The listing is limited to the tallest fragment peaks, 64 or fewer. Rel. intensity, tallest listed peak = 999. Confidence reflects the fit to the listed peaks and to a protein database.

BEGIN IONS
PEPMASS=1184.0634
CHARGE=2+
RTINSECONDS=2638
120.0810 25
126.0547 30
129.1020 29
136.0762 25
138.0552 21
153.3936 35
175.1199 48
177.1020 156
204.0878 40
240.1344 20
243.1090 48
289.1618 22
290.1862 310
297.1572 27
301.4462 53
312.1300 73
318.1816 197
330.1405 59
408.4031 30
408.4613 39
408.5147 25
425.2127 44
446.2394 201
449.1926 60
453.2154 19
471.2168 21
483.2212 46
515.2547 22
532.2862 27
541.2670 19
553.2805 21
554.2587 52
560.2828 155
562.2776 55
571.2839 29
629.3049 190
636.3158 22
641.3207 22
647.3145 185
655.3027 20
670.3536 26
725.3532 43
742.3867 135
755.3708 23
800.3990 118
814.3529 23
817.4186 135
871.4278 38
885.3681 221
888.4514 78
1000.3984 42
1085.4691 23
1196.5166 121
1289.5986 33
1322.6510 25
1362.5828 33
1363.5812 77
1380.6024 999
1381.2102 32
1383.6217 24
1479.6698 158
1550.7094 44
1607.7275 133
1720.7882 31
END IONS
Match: [Carbamidomethyl]-FLQNSLGAVPSPVDC[Carbamidomethyl]YLC[Carbamidomethyl]NR (confidence 0.75)
Neutral mass: 2366.112 Da
Peak annotations: Imm-F = 120.0810; Imm-Y = 136.0762; y1 = 175.1199; a1 = 177.1020; int. QN = 243.1090; y2 = 289.1618; a2 = 290.1862; int. QNS-H2O = 312.1300; b2 = 318.1816; int. QNS = 330.1405; b3 = 446.2394; y3 = 449.1926; a4 = 532.2862; b4 = 560.2828; y4 = 562.2776; b5-H2O = 629.3049; b5 = 647.3145; b6-H2O = 742.3867; b7-NH3 = 800.3990; b7 = 817.4186; b8-NH3 = 871.4278; y6 = 885.3681; b8 = 888.4514; y7 = 1000.3984; y9 = 1196.5166; y11-H2O = 1362.5828; y11-NH3 = 1363.5812; y11 = 1380.6024; y12 = 1479.6698; y13 = 1550.7094; y14 = 1607.7275

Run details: Species of origin: Equus caballus. Experimental condition: material: embryo (conceptus). Digestion of the proteins employed trypsin. Note that the data were acquired on Q Exactive HF with HCD fragmentation.